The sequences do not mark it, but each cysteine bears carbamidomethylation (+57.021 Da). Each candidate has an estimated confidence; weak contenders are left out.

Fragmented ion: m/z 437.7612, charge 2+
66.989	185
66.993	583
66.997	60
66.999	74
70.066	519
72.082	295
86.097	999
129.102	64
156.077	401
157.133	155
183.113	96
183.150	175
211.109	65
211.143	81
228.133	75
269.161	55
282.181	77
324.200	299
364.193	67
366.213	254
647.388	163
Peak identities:
y1+: 156.077
y2+: 269.161
y3+: 366.213
y6+: 647.388
y6++: 324.200
b2+: 228.133
b2-NH3+: 211.109
internal PL-CO: 183.150
internal PL: 211.143
internal PLA: 282.181
Imm-P: 70.066
Imm-L/I: 86.097
Best candidate: INPLAPIH, 98%
PTMs: none
Formula: C41H67N11O10
Theoretical neutral mass: 873.5072 Da
Precursor mass error: +0.7 ppm
Explained intensity: 67%
Backbone bonds with an ion: 4 of 7
Protein match: Low-affinity zinc transport protein (CCNA_00323, A0A0H3C3B1)
Protein positions: 181-188
Species: Caulobacter vibrioides
Measured neutral mass: 873.508 Da
Peptide ends: one end was not made by the enzyme
Order taken from the database: I1-N2, P3-A5

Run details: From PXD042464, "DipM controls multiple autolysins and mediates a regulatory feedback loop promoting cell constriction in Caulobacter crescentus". The material is from Caulobacter vibrioides. The sample: strain: NA1000 derivative; material: cells; extract: anti-FLAG co-immunoprecipitation after formaldehyde crosslinking. The peptides come from proteins digested with trypsin. The mass spectrometer used was Q Exactive Plus, with HCD as the fragmentation method.